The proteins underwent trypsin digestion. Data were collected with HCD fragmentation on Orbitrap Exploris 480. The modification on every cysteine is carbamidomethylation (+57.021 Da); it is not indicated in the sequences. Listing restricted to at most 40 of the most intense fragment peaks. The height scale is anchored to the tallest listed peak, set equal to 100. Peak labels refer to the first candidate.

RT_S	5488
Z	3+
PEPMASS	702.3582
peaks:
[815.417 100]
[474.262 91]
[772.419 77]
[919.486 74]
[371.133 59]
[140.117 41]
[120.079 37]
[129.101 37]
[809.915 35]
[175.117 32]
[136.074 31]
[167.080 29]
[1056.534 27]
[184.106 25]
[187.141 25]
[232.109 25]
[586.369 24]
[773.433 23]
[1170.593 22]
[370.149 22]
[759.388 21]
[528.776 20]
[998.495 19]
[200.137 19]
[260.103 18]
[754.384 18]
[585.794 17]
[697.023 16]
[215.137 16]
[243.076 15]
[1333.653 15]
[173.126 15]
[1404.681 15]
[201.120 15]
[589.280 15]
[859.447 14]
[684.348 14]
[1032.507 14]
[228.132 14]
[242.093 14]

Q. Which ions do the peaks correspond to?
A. F immonium = 120.079, Y immonium = 136.074, VT-CO internal = 173.126, y1 = 175.117, TI-CO internal = 187.141, QV-CO internal = 200.137, VT internal = 201.120, TI internal = 215.137, QV internal = 228.132, a2 = 232.109, b2-H2O = 242.093, b2-NH3 = 243.076, b2 = 260.103, b3-H2O = 370.149, b3-NH3 = 371.133, y9 2+ = 528.776, y10 2+ = 585.794, y5 = 586.369, b7-H2O = 754.384, y13 2+ = 759.388, y7 = 772.419, y14 2+ = 809.915, y15 2+ = 859.447, y8 = 919.486, y9 = 1056.534, y10 = 1170.593, y11 = 1333.653, y12 = 1404.681

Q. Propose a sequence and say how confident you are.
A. QMQVTIAYNHFGEGLIQR
Match probability: 0.99

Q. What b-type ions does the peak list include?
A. b2.

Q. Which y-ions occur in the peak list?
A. y1, y5, y7, y8, y9, y10, y11, y12, y13, y14 and y15.

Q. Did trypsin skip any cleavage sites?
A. There are none.

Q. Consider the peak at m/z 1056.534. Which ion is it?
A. That peak, m/z 1056.534, is y9: the last 9 residues (HFGEGLIQR), charge 1+.